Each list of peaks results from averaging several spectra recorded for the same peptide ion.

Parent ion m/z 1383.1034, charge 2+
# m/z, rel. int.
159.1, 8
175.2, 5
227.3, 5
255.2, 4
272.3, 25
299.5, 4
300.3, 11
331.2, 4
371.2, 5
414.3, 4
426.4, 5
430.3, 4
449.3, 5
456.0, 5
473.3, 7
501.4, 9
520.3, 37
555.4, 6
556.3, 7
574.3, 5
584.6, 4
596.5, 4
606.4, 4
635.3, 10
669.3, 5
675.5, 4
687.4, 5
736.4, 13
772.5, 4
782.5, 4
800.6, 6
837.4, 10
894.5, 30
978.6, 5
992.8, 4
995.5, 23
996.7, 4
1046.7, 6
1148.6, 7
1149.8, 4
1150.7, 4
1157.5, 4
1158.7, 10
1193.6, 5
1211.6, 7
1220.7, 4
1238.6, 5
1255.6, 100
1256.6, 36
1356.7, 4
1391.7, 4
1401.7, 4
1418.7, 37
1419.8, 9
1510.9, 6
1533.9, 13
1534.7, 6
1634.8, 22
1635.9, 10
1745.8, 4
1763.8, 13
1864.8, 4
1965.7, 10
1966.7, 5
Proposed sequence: WIASN[+0.9840]GGITTETDYPYTGTTDAC[+57.0215]NR [0.99]
PTMs: deamidation on N5 and carbamidomethylation on C23
Backbone bonds with an ion: 19 of 24
Annotated peaks:
175.2: y1
272.3: a2
300.3: b2
371.2: b3
430.3: a4
449.3: y3
520.3: y4
555.4: b5-H2O
556.3: b5-NH3
635.3: y5
669.3: b7-H2O
687.4: b7
736.4: y6
772.5: a8
782.5: b8-H2O
800.6: b8
837.4: y7
894.5: y8
978.6: y9-NH3
995.5: y9
1158.7: y10
1238.6: y11-NH3
1255.6: y11
1256.6: y11 isotope
1401.7: y12-NH3
1418.7: y12
1419.8: y12 isotope
1510.9: b14
1533.9: y13
1534.7: y13 isotope
1634.8: y14
1635.9: y14 isotope
1745.8: y15-H2O
1763.8: y15
1864.8: y16
1965.7: y17
1966.7: y17 isotope

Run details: Sample: Zea mays. These are HCD spectra. Fragment masses are of low resolution, good to about 0.5 m/z.